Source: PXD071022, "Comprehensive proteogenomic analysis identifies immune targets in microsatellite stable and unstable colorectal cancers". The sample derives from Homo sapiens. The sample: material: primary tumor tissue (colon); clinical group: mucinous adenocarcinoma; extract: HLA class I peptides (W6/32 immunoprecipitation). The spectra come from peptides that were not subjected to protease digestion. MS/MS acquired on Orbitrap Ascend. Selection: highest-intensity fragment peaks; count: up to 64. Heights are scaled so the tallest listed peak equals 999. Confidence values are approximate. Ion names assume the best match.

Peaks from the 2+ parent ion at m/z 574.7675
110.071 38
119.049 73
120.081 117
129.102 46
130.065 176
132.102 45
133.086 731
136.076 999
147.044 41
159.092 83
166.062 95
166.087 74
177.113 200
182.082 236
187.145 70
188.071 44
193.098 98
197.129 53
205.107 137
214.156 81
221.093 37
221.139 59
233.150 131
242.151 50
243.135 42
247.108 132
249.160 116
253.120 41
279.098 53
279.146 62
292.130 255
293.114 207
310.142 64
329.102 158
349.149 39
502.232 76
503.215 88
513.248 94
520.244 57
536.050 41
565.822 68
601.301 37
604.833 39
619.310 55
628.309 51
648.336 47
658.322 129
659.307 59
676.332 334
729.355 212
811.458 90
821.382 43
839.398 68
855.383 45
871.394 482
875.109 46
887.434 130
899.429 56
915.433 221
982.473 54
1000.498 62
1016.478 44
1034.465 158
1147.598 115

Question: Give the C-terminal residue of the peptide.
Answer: Tyrosine, Y.

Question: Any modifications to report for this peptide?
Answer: None to report.

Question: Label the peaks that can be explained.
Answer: {"Imm-Y": 136.076, "y1": 182.082, "a2": 214.156, "b2": 242.151, "y2-H2O": 292.130, "y2-NH3": 293.114, "y2": 310.142, "GYQ internal": 349.149, "b4-H2O": 502.232, "b4-NH3": 503.215, "b4": 520.244, "b5-H2O": 601.301, "b5": 619.310, "a6": 648.336, "b6-H2O": 658.322, "b6-NH3": 659.307, "b6": 676.332, "b7-H2O": 821.382, "b7": 839.398}

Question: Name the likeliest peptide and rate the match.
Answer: QIYDVGYQY, probability 99%

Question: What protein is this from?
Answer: Patatin-like phospholipase domain-containing protein 6 (PNPLA6, Q8IY17), residues 1241 to 1249.

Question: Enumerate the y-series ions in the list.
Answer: y1 and y2.

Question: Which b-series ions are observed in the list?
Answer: b2, b4, b5, b6 and b7.

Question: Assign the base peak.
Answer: m/z: 136.076 | Ion: Imm-Y | Description: the immonium ion of tyrosine